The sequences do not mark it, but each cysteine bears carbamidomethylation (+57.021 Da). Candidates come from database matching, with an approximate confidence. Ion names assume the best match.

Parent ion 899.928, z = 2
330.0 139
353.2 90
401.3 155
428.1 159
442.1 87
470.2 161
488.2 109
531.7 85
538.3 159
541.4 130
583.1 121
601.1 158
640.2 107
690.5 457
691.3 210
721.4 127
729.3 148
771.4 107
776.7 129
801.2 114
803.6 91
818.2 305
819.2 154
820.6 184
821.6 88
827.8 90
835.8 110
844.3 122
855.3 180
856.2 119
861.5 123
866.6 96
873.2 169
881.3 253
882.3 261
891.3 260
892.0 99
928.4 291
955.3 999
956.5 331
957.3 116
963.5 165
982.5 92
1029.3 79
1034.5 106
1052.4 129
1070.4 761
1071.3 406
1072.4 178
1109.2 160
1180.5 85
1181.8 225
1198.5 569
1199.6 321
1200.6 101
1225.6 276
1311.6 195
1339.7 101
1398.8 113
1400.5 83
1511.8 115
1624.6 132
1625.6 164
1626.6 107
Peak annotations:
  401.3 y3 +ILR
  690.5 y5 +CE
  818.2 y6 +Q
  955.3 y7 +H
  1070.4 y8 +D
  1198.5 y9 +Q
  1311.6 y10 +I
  488.2 b5
  601.1 b6 +I
  729.3 b7 +Q
  844.3 b8 +D
  1109.2 b10 +HQ
  1624.6 b14
  1052.4 y8-H2O
  1180.5 y9-H2O
  470.2 b5-H2O
  583.1 b6-H2O
  691.3 y5+i
  819.2 y6+i
  1071.3 y8+i
  1199.6 y9+i
  1625.6 b14+i
Potential peptides:
- ASAEEIQDHQCEILR | very high
Molecular formula: C73H119N23O28S; Protein match: CDP-diacylglycerol pyrophosphatase (cdh, Q8X7A5); Protein positions: 237-251; Precursor neutral mass: 1797.841 Da; Order not shown by the fragments: A1-E5, C11-E12

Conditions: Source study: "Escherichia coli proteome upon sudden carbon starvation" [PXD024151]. The sample was sourced from Escherichia coli. Conditions of this sample: material: cells. Cleaved with trypsin. The mass spectrometer used was LTQ Orbitrap Elite, with CID as the fragmentation method. Expect fragment mass errors of up to 0.5 m/z.